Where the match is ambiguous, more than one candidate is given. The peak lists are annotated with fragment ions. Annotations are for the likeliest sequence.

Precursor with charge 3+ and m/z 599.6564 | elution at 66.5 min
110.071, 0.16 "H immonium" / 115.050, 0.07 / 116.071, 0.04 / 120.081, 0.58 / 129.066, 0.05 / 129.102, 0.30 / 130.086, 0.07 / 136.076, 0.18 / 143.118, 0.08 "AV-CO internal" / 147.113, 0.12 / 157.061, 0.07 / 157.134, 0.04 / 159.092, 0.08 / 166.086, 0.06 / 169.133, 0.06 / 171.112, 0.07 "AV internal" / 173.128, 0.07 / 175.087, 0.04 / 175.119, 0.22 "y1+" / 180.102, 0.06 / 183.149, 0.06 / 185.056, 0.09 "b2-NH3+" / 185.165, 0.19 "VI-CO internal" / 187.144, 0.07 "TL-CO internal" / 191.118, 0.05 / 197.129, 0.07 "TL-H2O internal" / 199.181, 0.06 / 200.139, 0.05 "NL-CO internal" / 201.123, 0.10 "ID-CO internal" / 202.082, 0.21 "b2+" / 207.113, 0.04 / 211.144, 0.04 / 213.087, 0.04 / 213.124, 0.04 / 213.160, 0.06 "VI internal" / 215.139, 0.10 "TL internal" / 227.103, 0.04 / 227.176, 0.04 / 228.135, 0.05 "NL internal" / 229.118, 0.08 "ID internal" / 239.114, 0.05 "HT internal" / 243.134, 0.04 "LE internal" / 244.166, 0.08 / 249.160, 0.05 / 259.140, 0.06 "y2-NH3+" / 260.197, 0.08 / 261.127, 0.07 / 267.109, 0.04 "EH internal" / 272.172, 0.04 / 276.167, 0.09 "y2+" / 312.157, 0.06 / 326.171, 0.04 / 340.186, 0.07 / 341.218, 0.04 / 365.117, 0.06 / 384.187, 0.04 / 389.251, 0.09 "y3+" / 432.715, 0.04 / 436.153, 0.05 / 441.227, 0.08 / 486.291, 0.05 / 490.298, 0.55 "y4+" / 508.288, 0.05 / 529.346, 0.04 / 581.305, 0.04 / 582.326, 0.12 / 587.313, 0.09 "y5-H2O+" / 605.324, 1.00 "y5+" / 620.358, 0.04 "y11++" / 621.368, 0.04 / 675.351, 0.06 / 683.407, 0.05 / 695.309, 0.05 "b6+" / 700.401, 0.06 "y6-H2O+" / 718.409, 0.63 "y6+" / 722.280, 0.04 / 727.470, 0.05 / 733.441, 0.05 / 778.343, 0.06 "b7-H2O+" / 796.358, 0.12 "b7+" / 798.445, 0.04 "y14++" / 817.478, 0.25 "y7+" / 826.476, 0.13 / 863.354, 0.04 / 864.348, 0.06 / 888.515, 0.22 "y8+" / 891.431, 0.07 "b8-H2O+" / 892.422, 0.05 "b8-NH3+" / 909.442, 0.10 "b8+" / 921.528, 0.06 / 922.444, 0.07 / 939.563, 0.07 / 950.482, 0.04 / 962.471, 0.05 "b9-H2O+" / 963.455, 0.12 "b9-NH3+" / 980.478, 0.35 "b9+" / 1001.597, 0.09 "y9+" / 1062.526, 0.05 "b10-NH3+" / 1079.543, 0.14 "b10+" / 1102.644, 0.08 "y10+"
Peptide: SNNLEHTLAVIDTITR [0.99]
Formula: C76H129N23O27 | Calculated monoisotopic mass: 1795.9428 Da | Precursor error: +2.5 ppm | Share of listed intensity explained: 60% | Bonds covered: 12 of 15 | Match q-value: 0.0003 | Measured neutral mass: 1795.947 Da | Order not shown by the fragments: S1-N2, N3-E5

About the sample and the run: Digestion protease: trypsin. Setup: Orbitrap Exploris 480, HCD.